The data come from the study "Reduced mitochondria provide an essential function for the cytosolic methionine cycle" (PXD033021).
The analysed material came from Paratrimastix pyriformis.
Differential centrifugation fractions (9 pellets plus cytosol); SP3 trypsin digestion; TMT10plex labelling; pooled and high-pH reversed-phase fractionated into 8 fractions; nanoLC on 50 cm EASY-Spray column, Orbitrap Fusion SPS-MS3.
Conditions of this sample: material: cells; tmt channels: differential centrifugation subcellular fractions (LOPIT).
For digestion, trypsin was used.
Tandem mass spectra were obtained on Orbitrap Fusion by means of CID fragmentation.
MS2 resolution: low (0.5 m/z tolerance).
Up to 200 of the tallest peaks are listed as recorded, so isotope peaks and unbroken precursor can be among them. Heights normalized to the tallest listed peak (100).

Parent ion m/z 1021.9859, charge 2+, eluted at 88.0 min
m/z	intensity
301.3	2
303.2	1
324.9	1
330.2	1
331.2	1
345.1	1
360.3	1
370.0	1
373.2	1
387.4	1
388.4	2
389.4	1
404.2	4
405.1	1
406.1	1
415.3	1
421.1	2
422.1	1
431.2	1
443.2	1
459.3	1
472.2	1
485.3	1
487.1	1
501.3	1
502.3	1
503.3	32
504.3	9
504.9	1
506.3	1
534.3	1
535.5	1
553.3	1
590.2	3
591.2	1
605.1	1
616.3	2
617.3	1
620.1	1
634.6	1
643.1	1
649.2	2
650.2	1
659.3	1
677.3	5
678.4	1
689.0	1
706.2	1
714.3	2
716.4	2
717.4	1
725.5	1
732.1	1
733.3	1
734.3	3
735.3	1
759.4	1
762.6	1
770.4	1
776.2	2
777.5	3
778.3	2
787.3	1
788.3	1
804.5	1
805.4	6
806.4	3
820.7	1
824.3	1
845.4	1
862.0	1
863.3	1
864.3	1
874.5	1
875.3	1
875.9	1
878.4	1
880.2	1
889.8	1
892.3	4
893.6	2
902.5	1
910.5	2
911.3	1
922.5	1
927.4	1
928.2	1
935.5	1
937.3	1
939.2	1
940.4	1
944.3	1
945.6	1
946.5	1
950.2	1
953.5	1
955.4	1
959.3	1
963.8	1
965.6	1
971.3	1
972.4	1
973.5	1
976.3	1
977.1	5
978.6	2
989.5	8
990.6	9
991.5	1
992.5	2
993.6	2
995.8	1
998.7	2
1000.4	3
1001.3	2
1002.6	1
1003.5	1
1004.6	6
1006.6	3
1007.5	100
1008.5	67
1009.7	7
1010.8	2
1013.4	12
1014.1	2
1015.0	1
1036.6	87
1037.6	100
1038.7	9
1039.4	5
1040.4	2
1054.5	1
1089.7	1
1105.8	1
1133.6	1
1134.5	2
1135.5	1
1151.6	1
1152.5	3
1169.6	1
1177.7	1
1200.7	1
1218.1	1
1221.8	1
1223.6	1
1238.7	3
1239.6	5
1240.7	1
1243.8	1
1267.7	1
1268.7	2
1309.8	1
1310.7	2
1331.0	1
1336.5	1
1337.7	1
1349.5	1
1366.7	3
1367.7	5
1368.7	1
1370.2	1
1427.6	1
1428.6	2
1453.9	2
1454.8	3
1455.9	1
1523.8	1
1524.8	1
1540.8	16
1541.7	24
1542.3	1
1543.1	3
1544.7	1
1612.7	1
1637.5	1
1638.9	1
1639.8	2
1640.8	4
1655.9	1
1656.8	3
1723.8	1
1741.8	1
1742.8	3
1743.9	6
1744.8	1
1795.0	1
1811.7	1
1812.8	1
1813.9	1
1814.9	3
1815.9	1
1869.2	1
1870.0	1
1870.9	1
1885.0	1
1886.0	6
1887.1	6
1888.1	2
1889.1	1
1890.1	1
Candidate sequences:
1. (tmt)-ASDSSGASDPYC(cam)IVTAGR	confident
Modified residues: a TMT 6/10/11-plex tag on the N-terminus and carbamidomethylation on C12
Calculated monoisotopic mass: 2041.9578 Da
Precursor neutral mass: 2041.957 Da
Peak labels: 1007.5: b9, 1036.6: y9, 1008.5: b9 iso1, 503.3: y5 or b3, 1540.8: y15 or b13, 989.5: b9-H2O, 805.4: b7, 1239.6: a11, 677.3: b5, 892.3: b8, 404.2: y4, 590.2: b4, 806.4: b7 iso1, 777.5: a7, 1366.7: y13, 734.3: b6, 1742.8: y17, 1238.7: y11, 388.4: b2, 1639.8: b14, 735.3: b6 iso1, 405.1: y4 iso1, 678.4: b5 iso1, 591.2: b4 iso1, 389.4: b2 iso1